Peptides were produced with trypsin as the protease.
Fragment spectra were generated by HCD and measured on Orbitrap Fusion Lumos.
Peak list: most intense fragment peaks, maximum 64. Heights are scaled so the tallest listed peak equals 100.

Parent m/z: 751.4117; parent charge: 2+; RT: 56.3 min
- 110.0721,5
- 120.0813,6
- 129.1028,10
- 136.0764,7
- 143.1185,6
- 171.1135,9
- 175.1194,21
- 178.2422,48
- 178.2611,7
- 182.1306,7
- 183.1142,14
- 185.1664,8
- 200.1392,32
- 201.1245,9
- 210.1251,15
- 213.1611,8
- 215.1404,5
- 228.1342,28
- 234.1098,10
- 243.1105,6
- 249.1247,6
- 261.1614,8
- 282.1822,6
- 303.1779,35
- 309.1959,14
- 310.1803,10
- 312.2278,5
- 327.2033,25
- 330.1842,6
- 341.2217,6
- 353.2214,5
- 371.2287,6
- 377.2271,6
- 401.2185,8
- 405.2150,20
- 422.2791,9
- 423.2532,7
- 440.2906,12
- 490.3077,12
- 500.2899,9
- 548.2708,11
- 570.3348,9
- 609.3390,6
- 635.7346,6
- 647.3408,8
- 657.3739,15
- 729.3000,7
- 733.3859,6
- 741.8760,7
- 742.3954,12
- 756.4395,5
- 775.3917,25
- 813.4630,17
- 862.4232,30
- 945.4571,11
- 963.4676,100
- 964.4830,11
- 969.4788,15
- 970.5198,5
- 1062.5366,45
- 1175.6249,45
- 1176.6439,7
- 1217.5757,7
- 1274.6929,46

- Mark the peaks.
  m/z 175.1194: y1
m/z 548.2708: y6
m/z 647.3408: y7
m/z 775.3917: y9
m/z 862.4232: y10
m/z 963.4676: y11
m/z 1062.5366: y12
m/z 1175.6249: y13
m/z 1274.6929: y14
m/z 228.1342: b2
m/z 327.2033: b3
m/z 440.2906: b4
m/z 945.4571: y11-H2O
m/z 210.1251: b2-H2O
m/z 309.1959: b3-H2O
m/z 310.1803: b3-NH3
m/z 422.2791: b4-H2O
m/z 200.1392: a2
m/z 143.1185: int(AV-CO)
m/z 171.1135: int(AV)
m/z 183.1142: int(VT-H2O)
m/z 185.1664: int(VL-CO)
m/z 201.1245: int(VT)
m/z 213.1611: int(VL)
m/z 312.2278: int(VVL)

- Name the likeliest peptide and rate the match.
  QVVLVTSGAVGAGMGR
How sure: high
Alternative assignments: none close
Likely interfering peptide: HGVTTISSGEIAEGVGVSPAQVR [z=3] - y5 570.3348, b6 609.3390, y6 657.3739, y7 756.4395, y8 813.4630